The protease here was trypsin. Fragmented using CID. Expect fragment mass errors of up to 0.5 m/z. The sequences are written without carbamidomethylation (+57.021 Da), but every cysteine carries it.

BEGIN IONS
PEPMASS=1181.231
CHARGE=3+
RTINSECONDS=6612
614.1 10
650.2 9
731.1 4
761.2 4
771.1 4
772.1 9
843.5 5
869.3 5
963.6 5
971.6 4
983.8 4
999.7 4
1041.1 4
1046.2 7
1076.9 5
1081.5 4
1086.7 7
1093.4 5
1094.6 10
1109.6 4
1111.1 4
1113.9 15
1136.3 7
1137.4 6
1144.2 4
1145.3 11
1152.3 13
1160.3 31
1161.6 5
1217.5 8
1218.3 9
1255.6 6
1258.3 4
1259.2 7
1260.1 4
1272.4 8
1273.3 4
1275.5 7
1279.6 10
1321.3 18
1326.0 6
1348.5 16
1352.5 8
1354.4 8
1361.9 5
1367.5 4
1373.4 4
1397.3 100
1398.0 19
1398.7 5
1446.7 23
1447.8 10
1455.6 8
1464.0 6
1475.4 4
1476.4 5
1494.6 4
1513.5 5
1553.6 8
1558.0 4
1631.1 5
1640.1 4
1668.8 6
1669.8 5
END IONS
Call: NGYTTIVPDFFVGQEPWDPAGDWSTFPAWLK
Chance of being right: 0.90
Also possible: none close
Explained intensity: 40%
Bond coverage: 11 of 30
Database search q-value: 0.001
Fragment matches: y5 = 614.1, y6 +F = 761.2, y13 = 1475.4, y19^2 = 1094.6, y21^2 +FV = 1217.5, y23^2 +DF = 1348.5, y24^2 +P = 1397.3, y25^2 +V = 1446.7, y27^2 +TI = 1553.6, b6 = 650.2, b11 = 1255.6, b12 +V = 1354.4, b15 +GQE = 1668.8, b26-H2O^2 = 1455.6, b15 M+1 = 1669.8